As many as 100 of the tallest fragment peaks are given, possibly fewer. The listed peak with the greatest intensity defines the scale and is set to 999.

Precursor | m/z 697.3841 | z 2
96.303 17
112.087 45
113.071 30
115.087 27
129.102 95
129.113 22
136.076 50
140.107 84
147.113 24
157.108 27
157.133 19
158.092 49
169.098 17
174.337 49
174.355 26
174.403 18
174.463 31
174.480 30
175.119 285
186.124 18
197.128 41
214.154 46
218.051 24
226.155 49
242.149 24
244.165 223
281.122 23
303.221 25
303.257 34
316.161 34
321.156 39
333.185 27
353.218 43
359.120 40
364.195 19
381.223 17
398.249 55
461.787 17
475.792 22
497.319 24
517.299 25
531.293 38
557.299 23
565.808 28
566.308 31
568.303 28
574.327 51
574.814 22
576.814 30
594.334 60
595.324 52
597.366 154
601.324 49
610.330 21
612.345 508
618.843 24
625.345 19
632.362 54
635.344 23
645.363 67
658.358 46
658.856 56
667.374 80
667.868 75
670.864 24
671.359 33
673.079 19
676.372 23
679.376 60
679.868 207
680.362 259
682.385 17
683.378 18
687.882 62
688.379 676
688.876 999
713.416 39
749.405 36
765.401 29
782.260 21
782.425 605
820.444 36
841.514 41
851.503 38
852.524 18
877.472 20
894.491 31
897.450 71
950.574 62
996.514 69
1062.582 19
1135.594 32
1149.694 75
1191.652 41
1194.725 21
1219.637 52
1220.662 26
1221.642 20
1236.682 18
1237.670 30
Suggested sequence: QIRVDHAGK[Propionyl]SAR
How sure: 0.90
Backbone bonds with an ion: 10 of 11; Protein: RNA-binding protein 3 (RBM3, P98179); Residues: 76-87; Species: Homo sapiens; Residues the ladder does not order: Q1-I2
Peaks accounted for:
- y1, 175.119
- y3, 333.185
- y4, 517.299
- y5, 574.327
- y6, 645.363
- y7, 782.425
- y8, 897.450
- y9, 996.514
- y10²⁺, 576.814
- b2, 242.149
- b3, 398.249
- b4, 497.319
- b5, 612.345
- b6, 749.405
- b7, 820.444
- b8, 877.472
- b9²⁺, 531.293
- b10²⁺, 574.814
- b11, 1219.637
- b11²⁺, 610.330
- y1-H2O, 157.108
- y1-NH3, 158.092
- y3-NH3, 316.161
- y5-NH3, 557.299
- y7-NH3, 765.401
- y10-NH3, 1135.594
- y10-NH3²⁺, 568.303
- b3-NH3, 381.223
- b5-H2O, 594.334
- b5-NH3, 595.324
- b10-H2O²⁺, 565.808
- b11-H2O²⁺, 601.324
- a2, 214.154
- a11, 1191.652
- prec-H2O²⁺, 688.379
- prec-NH3²⁺, 688.876
- Imm-R-NH3, 112.087
- Imm-R, 129.113
- b10-H2O²⁺ iso1, 566.308

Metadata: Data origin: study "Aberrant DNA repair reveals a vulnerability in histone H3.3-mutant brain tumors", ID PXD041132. The biological source of the sample is Homo sapiens. The sample: strain: U2OS; material: cells (histone gel bands from total extract). Proteins were proteolysed with trypsin. Instrument: Q Exactive HF, HCD.